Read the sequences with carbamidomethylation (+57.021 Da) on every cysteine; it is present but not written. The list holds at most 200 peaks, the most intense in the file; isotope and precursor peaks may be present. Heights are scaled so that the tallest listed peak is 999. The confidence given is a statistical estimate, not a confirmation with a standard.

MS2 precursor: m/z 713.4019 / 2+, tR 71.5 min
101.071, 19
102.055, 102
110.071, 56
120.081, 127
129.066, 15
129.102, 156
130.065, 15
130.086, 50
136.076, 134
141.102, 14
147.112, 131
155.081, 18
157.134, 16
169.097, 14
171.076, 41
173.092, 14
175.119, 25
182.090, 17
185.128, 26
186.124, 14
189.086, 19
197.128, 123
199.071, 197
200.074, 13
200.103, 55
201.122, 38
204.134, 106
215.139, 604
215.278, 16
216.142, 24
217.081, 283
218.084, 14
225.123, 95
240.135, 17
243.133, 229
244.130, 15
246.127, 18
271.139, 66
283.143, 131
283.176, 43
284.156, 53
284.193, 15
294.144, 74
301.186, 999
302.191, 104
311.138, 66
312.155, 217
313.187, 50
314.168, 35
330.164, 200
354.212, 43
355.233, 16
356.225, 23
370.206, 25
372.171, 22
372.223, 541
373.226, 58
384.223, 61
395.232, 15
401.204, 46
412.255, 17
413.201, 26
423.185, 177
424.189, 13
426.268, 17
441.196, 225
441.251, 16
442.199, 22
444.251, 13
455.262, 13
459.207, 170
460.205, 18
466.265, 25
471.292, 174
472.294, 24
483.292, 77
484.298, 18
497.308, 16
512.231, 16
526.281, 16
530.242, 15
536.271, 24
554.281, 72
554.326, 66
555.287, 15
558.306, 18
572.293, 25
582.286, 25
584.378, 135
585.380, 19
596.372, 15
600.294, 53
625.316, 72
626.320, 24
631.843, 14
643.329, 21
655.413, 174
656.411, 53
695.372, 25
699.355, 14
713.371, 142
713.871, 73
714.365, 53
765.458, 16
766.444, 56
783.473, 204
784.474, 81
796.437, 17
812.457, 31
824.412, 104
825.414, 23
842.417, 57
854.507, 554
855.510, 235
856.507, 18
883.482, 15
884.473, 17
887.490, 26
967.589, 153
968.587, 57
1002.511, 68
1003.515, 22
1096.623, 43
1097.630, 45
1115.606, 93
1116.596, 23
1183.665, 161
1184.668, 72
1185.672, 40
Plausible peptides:
1. ELSEIAQAIVAPGK | very high
Chemical formula: C63H108N16O21 | Matched intensity: 77% | Protein match: Fructose-bisphosphate aldolase (100118253, A0A7M7Q3V4) | Position in protein: 16-29 | Taxon: Nasonia vitripennis | Neutral mass: 1424.789 Da
Ions assigned: y1 +K at 147.11 | y2 +G at 204.13 | y3 +P at 301.19 | y4 +A at 372.22 | y5 +V at 471.29 | y6 +I at 584.38 | y7 +A at 655.41 | y8 +Q at 783.47 | y9 +A at 854.51 | y10 +I at 967.59 | y11 +E at 1096.62 | y12 +S at 1183.67 | b2 +EL at 243.13 | b3 +S at 330.16 | b4 +E at 459.21 | b5 +I at 572.29 | b6 +A at 643.33 | b8 +QA at 842.42 | y1-H2O at 129.10 | y1-NH3 at 130.09 | y2-H2O at 186.12 | y3-H2O at 283.18 | y3-NH3 at 284.16 | y4-H2O at 354.21 | y8-NH3 at 766.44 | b2-H2O at 225.12 | b3-H2O at 312.16 | b4-H2O at 441.20 | b5-H2O at 554.28 | b6-H2O at 625.32 | b8-H2O at 824.41 | a1 at 102.06 | a2 at 215.14 | internal-AP-CO at 141.10 | internal-PG at 155.08 | internal-IA-CO at 157.13 | internal-AP at 169.10 | internal-IA at 185.13 | internal-SE-CO at 189.09 | internal-SE-H2O at 199.07 | internal-AQ at 200.10 | internal-LS at 201.12 | internal-SE at 217.08 | internal-AQA at 271.14 | internal-IAQ at 313.19 | internal-EIA at 314.17 | internal-AIVA at 355.23 | internal-IAQA at 384.22 | internal-SEIA at 401.20 | internal-QAIV at 412.26 | imm(Q) at 101.07 | internal-SE-H2O 13C at 200.07 | a2 13C at 216.14 | internal-SE 13C at 218.08 | y3 13C at 302.19 | y4 13C at 373.23 | b4-H2O 13C at 442.20 | y5 13C at 472.29 | b5-H2O 13C at 555.29 | y6 13C at 585.38 | b6-H2O 13C at 626.32 | y7 13C at 656.41 | y8 13C at 784.47 | b8-H2O 13C at 825.41 | y9 13C at 855.51 | y9 13C2 at 856.51 | y10 13C at 968.59 | y11 13C at 1097.63 | y12 13C at 1184.67 | y12 13C2 at 1185.67

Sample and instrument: The biological material was derived from Nasonia vitripennis. Digested with trypsin. Recorded on Q Exactive HF.